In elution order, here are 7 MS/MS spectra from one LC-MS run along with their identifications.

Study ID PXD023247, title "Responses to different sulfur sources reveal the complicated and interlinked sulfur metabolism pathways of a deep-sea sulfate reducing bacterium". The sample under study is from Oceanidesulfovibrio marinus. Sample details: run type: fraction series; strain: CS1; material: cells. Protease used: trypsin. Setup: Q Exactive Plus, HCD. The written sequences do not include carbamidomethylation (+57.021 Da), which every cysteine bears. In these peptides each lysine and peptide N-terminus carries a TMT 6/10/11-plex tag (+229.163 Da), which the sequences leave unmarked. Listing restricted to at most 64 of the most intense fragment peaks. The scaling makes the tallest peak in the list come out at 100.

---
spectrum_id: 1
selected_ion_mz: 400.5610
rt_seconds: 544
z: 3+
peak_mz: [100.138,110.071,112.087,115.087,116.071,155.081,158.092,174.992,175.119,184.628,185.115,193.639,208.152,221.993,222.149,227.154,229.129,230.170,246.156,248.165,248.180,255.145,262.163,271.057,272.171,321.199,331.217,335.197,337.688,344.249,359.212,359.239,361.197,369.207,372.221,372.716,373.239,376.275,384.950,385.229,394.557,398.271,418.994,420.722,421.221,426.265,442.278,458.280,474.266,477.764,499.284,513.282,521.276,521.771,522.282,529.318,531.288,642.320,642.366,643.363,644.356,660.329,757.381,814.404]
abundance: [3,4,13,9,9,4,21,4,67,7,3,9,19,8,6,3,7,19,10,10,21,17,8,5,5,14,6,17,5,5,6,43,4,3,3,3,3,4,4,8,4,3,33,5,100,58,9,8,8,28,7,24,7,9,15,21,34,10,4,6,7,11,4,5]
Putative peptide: RGPEGDLAR
Conf.: confident, 99%
Runners-up: none close
Mods: only the fixed ones
Labelled peaks: {"y1": 175.119, "y2": 246.156, "y3": 359.239, "y4": 474.266, "y5": 531.288, "y6": 660.329, "y7": 757.381, "y8": 814.404, "b1(2+)": 193.639, "b2(2+)": 222.149, "b4(2+)": 335.197, "b6(2+)": 421.221, "b7(2+)": 477.764, "b8(2+)": 513.282, "y1-17": 158.092, "y2-17": 229.129, "y6-18": 642.320, "b2-17": 426.265, "b3-17(2+)": 262.163, "p-18(3+)": 394.557, "int. GP": 155.081, "Imm-R-17": 112.087, "whole tag": 230.170}

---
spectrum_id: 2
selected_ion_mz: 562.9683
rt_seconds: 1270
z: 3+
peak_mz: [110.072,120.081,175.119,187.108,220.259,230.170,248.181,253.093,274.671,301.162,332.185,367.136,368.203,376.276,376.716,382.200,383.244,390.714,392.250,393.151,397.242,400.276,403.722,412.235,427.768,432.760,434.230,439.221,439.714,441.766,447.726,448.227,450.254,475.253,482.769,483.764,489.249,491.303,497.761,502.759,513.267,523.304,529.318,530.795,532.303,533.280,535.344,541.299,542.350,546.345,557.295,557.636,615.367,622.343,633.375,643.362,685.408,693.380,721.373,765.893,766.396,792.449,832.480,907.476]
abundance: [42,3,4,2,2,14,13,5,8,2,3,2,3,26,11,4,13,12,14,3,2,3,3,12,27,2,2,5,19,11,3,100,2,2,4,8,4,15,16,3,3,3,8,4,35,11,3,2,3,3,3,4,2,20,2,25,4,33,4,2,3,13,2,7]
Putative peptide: GLENHDVAMDK
Conf.: confident, 99%
Runners-up: none close
Mods: only the fixed ones
Labelled peaks: {"y1": 376.276, "y2": 491.303, "y3": 622.343, "y4": 693.380, "y5": 792.449, "y6": 907.476, "b2": 400.276, "b3": 529.318, "b4": 643.362, "b5(2+)": 390.714, "b6(2+)": 448.227, "b7(2+)": 497.761, "b8(2+)": 533.280, "b5-17(2+)": 382.200, "b6-18(2+)": 439.221, "b6-17(2+)": 439.714, "b7-17(2+)": 489.249, "a4": 615.367, "p-17(3+)": 557.295, "int. HD": 253.093, "int. NHD": 367.136, "Imm-H": 110.072, "whole tag": 230.170}

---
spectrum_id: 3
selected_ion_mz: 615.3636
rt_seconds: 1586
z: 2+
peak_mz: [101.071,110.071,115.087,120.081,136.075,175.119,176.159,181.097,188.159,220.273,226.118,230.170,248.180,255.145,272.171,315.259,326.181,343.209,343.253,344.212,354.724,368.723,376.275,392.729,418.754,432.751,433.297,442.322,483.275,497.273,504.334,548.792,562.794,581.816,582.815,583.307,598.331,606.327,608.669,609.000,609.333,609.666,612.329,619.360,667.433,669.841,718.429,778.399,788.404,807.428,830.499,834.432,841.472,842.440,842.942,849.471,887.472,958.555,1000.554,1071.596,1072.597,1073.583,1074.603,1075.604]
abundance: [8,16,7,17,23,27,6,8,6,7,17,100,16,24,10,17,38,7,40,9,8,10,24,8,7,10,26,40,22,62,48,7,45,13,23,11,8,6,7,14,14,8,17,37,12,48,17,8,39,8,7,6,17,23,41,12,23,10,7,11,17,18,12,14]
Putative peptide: IVPQYQPR
Conf.: confident, 99%
Runners-up: none close
Mods: only the fixed ones
Labelled peaks: {"y1": 175.119, "y2": 272.171, "y6": 788.404, "y7": 887.472, "b1": 343.253, "b2": 442.322, "b4": 667.433, "b5": 830.499, "b6": 958.555, "y2-17": 255.145, "a1": 315.259, "Imm-Q": 101.071, "Imm-Y": 136.075, "whole tag": 230.170}

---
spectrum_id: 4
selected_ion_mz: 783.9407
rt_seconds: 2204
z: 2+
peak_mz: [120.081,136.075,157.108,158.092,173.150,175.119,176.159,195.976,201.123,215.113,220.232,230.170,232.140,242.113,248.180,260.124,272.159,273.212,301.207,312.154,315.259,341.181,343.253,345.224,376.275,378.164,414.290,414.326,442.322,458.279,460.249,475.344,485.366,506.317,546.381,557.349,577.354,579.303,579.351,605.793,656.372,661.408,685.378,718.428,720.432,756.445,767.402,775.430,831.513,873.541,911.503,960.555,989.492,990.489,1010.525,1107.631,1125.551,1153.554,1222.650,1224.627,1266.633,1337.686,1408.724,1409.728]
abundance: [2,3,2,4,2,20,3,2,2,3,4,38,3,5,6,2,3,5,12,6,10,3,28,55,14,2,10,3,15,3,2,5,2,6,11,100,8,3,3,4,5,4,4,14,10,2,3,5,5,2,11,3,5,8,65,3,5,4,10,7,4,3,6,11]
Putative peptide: LVDPEQPVDLGR
Conf.: confident, 99%
Runners-up: none close
Mods: only the fixed ones
Labelled peaks: {"y1": 175.119, "y2": 232.140, "y3": 345.224, "y4": 460.249, "y6": 656.372, "y9": 1010.525, "y10": 1125.551, "y11": 1224.627, "b1": 343.253, "b2": 442.322, "b3": 557.349, "b6": 911.503, "b8": 1107.631, "b9": 1222.650, "y1-18": 157.108, "y1-17": 158.092, "y2-17": 215.113, "y7-17": 767.402, "a1": 315.259, "a2": 414.326, "p-17(2+)": 775.430, "int. VDP": 312.154, "whole tag": 230.170}

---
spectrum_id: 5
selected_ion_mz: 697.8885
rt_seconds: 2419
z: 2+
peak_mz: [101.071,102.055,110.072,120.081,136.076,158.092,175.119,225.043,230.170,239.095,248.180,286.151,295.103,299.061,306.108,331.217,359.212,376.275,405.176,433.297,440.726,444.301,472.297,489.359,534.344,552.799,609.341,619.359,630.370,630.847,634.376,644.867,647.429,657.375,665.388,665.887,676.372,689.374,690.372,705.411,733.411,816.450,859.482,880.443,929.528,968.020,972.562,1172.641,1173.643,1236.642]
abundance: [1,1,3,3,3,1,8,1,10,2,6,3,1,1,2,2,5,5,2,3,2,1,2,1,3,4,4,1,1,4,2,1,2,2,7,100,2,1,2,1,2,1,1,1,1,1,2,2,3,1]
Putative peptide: EIFNM(ox)LVQR
Conf.: fairly confident, 90%
Runners-up: none close
Mods: oxidation on M5
Labelled peaks: {"y1": 175.119, "b1": 359.212, "b2": 472.297, "b3": 619.359, "b4": 733.411, "b5": 880.443, "y1-17": 158.092, "y2-17": 286.151, "y7-64": 859.482, "y8-64": 972.562, "b5-64": 816.450, "b6-64": 929.528, "a1": 331.217, "a2": 444.301, "a4": 705.411, "p-64(2+)": 665.887, "p-17(2+)": 689.374, "Imm-Q": 101.071, "Imm-E": 102.055, "Imm-F": 120.081, "whole tag": 230.170}

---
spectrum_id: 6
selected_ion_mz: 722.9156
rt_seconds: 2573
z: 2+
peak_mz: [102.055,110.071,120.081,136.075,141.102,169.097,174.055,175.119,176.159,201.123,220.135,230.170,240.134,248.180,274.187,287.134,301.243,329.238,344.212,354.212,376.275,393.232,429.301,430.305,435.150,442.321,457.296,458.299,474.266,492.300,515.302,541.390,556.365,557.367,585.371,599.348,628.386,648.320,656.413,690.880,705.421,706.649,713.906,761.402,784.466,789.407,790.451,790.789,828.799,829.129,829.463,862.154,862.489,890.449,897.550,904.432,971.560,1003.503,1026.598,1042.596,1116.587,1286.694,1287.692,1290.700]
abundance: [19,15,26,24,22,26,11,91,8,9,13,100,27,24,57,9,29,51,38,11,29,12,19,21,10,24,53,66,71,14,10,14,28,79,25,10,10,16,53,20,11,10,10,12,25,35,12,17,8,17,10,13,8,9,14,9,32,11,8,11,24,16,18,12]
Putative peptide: VLVDSLDAVER
Conf.: confident, 99%
Runners-up: none close
Mods: only the fixed ones
Labelled peaks: {"y1": 175.119, "y4": 474.266, "y7": 789.407, "y8": 904.432, "y9": 1003.503, "y10": 1116.587, "b1": 329.238, "b2": 442.321, "b3": 541.390, "b4": 656.413, "b7": 971.560, "b8": 1042.596, "y2-17": 287.134, "a1": 301.243, "p-18(2+)": 713.906, "Imm-E": 102.055, "whole tag": 230.170}

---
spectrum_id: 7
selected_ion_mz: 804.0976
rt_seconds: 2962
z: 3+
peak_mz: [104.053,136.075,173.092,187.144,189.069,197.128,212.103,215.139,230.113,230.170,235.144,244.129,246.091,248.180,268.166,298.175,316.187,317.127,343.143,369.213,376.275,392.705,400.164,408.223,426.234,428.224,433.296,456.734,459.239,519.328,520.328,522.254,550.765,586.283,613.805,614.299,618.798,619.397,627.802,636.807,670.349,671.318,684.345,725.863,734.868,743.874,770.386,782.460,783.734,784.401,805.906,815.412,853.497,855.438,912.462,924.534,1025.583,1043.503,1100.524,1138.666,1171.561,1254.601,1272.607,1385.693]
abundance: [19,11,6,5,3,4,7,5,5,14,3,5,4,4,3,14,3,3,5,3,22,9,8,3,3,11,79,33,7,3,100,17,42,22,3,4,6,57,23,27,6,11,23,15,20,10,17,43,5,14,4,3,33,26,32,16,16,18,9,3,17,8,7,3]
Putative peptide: DNPDLAGMGATLTAAYVSGK
Conf.: confident, 99%
Runners-up: none close
Mods: only the fixed ones
Labelled peaks: {"y1": 376.275, "y2": 433.296, "y3": 520.328, "y4": 619.397, "y5": 782.460, "y6": 853.497, "y7": 924.534, "y8": 1025.583, "y9": 1138.666, "b2": 459.239, "b4": 671.318, "b5": 784.401, "b6": 855.438, "b7": 912.462, "b8": 1043.503, "b9": 1100.524, "b10": 1171.561, "b11": 1272.607, "b12": 1385.693, "b11-18": 1254.601, "int. AT": 173.092, "int. TL-28": 187.144, "int. GM": 189.069, "int. TL-18": 197.128, "int. NP": 212.103, "int. TL": 215.139, "int. GAT": 230.113, "int. TAA": 244.129, "int. GMG": 246.091, "int. TLT-18": 298.175, "int. TLT": 316.187, "int. AGMG": 317.127, "Imm-M": 104.053, "Imm-Y": 136.075, "whole tag": 230.170}